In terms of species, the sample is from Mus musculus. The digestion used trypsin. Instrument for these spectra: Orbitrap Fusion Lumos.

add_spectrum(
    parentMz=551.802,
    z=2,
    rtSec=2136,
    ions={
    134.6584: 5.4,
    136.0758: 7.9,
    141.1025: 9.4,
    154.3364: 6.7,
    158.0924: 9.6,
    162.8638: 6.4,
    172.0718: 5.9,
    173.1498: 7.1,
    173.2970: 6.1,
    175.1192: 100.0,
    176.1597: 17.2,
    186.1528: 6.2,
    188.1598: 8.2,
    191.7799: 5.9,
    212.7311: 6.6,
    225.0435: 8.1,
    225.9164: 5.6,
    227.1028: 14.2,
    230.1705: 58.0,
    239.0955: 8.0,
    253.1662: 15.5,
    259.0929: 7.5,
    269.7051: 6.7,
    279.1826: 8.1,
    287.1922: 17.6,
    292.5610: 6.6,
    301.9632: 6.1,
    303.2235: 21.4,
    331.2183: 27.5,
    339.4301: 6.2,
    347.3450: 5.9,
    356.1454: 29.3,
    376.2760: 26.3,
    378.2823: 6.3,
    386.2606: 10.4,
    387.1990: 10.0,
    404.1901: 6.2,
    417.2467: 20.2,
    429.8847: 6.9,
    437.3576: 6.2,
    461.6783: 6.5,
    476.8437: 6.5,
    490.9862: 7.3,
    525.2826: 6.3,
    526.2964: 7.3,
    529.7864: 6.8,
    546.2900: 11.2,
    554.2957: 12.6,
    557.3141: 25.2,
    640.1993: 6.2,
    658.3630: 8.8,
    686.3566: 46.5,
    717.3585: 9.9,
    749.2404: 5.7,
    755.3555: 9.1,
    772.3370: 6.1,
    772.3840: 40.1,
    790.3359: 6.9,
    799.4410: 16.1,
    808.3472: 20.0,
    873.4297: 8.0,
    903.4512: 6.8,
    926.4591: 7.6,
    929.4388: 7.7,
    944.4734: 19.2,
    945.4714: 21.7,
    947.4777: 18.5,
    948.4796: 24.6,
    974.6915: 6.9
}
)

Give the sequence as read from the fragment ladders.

The precursor sits at m/z 551.802 with charge 2+, so the neutral mass is 1101.589 Da.

The y ladder begins at 19.018 (water plus a proton) and is read from the C-terminus:
y1 175.1192: +156.1014 = R
y3 417.2467: +242.1275 = tentatively E + L/I, order unknown
y4 546.2900: +129.0433 = E
y6 772.3840: +226.0940 = tentatively E + P, order unknown
Interval from the last y ion to the full peptide (MH+): 330.21 = T with the terminal +229.16

b series, read from the N-terminus, beginning at a proton (1.007):
b1 331.2183: +330.2110 = T with the terminal +229.16
b3 557.3141: +226.0958 = tentatively E + P, order unknown
b4 686.3566: +129.0425 = E
b5 799.4410: +113.0844 = L/I
Last b -> MH+ - H2O (whole peptide): 285.15 = tentatively E + R, or V + W, order unknown

b 799.4410 plus y 175.1192 differs from the neutral mass plus two protons by 129.04 = E

Result: (+229.16)-T[226.0958 Da]ELER, incomplete where a mass is shown. I and L are not distinguished.

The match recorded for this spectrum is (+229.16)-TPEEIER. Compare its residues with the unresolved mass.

226.0958 = PE (calculated 226.095)
The peptide's calculated mass is 1101.587 Da.

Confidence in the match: good, 95%
Marked peaks: 158.0924 y1-NH3, 175.1192 y1, 230.1705 cleaved tag, 303.2235 a1, 331.2183 b1, 356.1454 internal PEE, 417.2467 y3, 546.2900 y4, 557.3141 b3, 658.3630 a4, 686.3566 b4, 755.3555 y6-NH3, 772.3840 y6, 799.4410 b5